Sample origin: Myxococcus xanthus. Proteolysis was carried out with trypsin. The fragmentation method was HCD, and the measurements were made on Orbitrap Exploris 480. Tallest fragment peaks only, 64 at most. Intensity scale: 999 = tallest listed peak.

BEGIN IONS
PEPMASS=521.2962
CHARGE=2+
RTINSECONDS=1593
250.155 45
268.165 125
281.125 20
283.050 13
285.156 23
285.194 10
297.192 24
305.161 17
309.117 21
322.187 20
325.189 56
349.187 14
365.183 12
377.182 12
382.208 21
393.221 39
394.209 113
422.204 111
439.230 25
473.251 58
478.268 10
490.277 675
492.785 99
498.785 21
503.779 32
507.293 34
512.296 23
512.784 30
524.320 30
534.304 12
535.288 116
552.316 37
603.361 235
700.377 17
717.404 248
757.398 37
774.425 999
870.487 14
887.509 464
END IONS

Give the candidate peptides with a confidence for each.
GPLGNLPAFR
Probability correct: 90%
Runners-up: GPLGNIPAFR 5%
Mass alone cannot separate the I and L versions.

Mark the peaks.
250.155 (b3-H2O) | 268.165 (b3) | 285.156 (internal LGN) | 297.192 (a4) | 305.161 (y2-NH3) | 322.187 (y2) | 325.189 (b4) | 382.208 (internal PLGN) | 393.221 (y3) | 422.204 (b5-NH3) | 439.230 (b5) | 473.251 (y4-NH3) | 490.277 (y4) | 492.785 (y9^2) | 512.296 (prec-H2O^2) | 512.784 (prec-NH3^2) | 524.320 (a6) | 534.304 (b6-H2O) | 535.288 (b6-NH3) | 552.316 (b6) | 603.361 (y5) | 700.377 (y6-NH3) | 717.404 (y6) | 757.398 (y7-NH3) | 774.425 (y7) | 870.487 (y8-NH3) | 887.509 (y8)

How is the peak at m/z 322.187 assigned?
The signal at m/z 322.187 is annotated y2: the last 2 residues (FR), charge 1+.